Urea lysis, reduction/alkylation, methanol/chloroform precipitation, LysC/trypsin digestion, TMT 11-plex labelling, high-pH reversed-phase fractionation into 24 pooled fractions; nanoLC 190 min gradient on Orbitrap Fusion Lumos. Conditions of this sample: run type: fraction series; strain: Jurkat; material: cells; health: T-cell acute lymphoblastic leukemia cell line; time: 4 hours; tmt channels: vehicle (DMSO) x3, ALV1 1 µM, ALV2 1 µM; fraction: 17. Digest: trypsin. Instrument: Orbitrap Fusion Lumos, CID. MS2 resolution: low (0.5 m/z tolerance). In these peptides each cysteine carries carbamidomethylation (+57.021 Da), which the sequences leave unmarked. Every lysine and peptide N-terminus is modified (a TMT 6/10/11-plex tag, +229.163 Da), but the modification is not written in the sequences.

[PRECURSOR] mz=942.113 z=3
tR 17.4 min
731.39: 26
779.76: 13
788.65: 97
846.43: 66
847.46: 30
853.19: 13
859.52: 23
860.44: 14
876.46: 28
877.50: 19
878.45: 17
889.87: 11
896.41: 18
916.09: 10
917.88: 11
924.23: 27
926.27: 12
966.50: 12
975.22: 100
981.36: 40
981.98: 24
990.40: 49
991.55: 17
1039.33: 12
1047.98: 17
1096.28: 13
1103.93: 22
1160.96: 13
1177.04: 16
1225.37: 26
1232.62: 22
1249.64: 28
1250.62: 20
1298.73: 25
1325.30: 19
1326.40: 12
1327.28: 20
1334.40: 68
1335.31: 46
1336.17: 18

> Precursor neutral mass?
By the relation M = (m/z − 1.00728) × 3, M is 2823.317 Da.

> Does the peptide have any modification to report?
No, nothing to report.

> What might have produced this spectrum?
NEEEDQKEDEEDQNEEK (0.99)

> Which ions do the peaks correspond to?
975.22 [b12++], 788.65 [b9++], 846.43 [b5], 990.40 [y12++], 847.46 [b5 isotope], 876.46 [y5], 1249.64 [y8], 1225.37 [b16++], 859.52 [y5-NH3], 1250.62 [y8 isotope], 877.50 [y5 isotope], 1047.98 [y13++], 1177.04 [y15++], 860.44 [y5-NH3 isotope], 853.19 [b10++], 1096.28 [b14++], 1160.96 [b15++], 926.27 [y11++]

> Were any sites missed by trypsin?
1 altogether: after K7.

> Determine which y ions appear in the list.
y5, y8, y11, y12, y13 and y15.

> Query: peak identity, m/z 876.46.
Ion y5 is the peak at m/z 876.46: the last 5 residues (QNEEK), charge 1+.

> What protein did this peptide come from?
High mobility group nucleosome-binding domain-containing protein 5 (HMGN5, P82970), residues 125 to 141.